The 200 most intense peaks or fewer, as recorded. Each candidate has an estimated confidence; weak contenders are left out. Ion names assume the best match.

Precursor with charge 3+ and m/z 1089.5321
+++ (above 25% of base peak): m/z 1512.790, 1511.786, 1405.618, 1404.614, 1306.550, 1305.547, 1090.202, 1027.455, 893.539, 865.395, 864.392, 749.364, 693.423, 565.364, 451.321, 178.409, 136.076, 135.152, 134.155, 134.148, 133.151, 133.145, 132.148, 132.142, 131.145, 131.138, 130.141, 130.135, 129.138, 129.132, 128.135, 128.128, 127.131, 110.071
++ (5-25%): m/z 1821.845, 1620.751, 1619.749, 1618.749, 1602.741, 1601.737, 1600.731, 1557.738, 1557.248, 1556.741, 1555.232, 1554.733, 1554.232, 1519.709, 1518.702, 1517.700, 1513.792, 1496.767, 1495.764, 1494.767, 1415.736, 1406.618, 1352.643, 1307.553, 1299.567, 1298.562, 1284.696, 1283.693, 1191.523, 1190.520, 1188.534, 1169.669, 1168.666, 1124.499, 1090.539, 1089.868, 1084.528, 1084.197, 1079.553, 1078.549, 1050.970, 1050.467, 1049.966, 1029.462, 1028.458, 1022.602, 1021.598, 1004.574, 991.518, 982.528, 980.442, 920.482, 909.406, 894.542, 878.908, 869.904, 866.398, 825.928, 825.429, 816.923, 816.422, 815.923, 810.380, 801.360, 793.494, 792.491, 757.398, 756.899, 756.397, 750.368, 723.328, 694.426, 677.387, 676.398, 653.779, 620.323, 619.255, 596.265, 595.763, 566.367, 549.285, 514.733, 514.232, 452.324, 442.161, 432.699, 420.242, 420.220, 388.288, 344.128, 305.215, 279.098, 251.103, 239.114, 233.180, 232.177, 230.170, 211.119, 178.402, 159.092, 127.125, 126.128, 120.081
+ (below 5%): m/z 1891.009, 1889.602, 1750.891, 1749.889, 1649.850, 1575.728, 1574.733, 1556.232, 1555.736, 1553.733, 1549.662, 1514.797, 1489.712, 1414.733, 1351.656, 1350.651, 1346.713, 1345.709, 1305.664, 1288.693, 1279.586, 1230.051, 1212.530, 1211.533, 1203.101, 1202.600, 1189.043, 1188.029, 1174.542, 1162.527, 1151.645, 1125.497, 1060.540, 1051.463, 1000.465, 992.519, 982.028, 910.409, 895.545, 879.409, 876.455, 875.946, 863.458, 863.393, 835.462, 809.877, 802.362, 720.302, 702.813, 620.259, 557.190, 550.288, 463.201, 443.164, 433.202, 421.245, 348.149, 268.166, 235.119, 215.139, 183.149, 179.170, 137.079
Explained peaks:
* 451.321 = y1
* 565.364 = y2
* 693.423 = y3
* 792.491 = y4
* 893.539 = y5
* 1021.598 = y6
* 1168.666 = y7
* 1283.693 = y8
* 1414.733 = y9
* 1511.786 = y10
* 756.397 = y10++
* 1749.889 = y12
* 420.242 = b1
* 549.285 = b2
* 620.323 = b3
* 749.364 = b4
* 864.392 = b5
* 1027.455 = b6
* 1190.520 = b7
* 1305.547 = b8
* 1404.614 = b9
* 1517.700 = b10
* 1618.749 = b11
* 1049.966 = b15++
* 676.398 = y3-NH3
* 1004.574 = y6-NH3
* 1151.645 = y7-NH3
* 1494.767 = y10-NH3
* 815.923 = y11-H2O++
* 1350.651 = y20-H2O++
* 1600.731 = b11-H2O
* 1162.527 = a7
* 1489.712 = a10
* 211.119 = int. TH-CO
* 215.139 = int. IT
* 235.119 = int. HP
* 239.114 = int. TH
* 251.103 = int. DY-CO
* 279.098 = int. DY
* 344.128 = int. PMD
* 442.161 = int. DYY
* 557.190 = int. DYYD
* 619.255 = int. PMDFQ
* 720.302 = int. PMDFQT
* 110.071 = imm(H)
* 120.081 = imm(F)
* 136.076 = imm(Y)
* 305.215 = whole tag
* 126.128 = reporter ion
* 127.125 = reporter ion
* 127.131 = reporter ion
* 128.128 = reporter ion
* 128.135 = reporter ion
* 129.132 = reporter ion
* 129.138 = reporter ion
* 130.135 = reporter ion
* 130.141 = reporter ion
* 131.138 = reporter ion
* 131.145 = reporter ion
* 132.142 = reporter ion
* 132.148 = reporter ion
* 133.145 = reporter ion
* 133.151 = reporter ion
* 134.148 = reporter ion
* 134.155 = reporter ion
* 135.152 = reporter ion
* 137.079 = imm(Y) 13C
* 421.245 = b1 13C
* 443.164 = int. DYY 13C
* 452.324 = y1 13C
* 550.288 = b2 13C
* 566.367 = y2 13C
* 620.259 = int. PMDFQ 13C
* 694.426 = y3 13C
* 750.368 = b4 13C
* 756.899 = y10++ 13C
* 757.398 = y10++ 13C2
* 793.494 = y4 13C
* 816.422 = y11-H2O++ 13C
* 816.923 = y11-H2O++ 13C2
* 865.395 = b5 13C
* 866.398 = b5 13C2
* 894.542 = y5 13C
* 895.545 = y5 13C2
* 1022.602 = y6 13C
* 1028.458 = b6 13C
* 1029.462 = b6 13C2
* 1050.467 = b15++ 13C
* 1050.970 = b15++ 13C2
* 1051.463 = b15++ 13C3
* 1169.669 = y7 13C
* 1191.523 = b7 13C
* 1284.696 = y8 13C
* 1306.550 = b8 13C
* 1307.553 = b8 13C2
* 1405.618 = b9 13C
* 1406.618 = b9 13C2
* 1495.764 = y10-NH3 13C
* 1496.767 = y10-NH3 13C2
* 1512.790 = y10 13C
* 1513.792 = y10 13C2
* 1514.797 = y10 13C3
* 1518.702 = b10 13C
* 1519.709 = b10 13C2
* 1601.737 = b11-H2O 13C
* 1602.741 = b11-H2O 13C2
* 1619.749 = b11 13C
* 1620.751 = b11 13C2
* 1750.891 = y12 13C
Peptide call: [TMTpro]-DEAEDYYDVITHPMDFQTVQNK[TMTpro]
Est. probability: 99%
Modified residues: a TMTpro tag on the N-terminus and a TMTpro tag on K22 | Monoisotopic mass: 3265.5735 Da | Matched intensity: 74% | Cleavages seen: 21 of 21 | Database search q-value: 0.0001 | Protein match: Tyrosine-protein kinase BAZ1B (BAZ1B, Q9UIG0) | Protein's organism: Homo sapiens

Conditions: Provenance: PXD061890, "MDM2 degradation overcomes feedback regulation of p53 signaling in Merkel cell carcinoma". Taxon: Homo sapiens. Peptides were produced with trypsin as the protease. The instrument was Orbitrap Fusion Lumos, and the fragmentation method was HCD.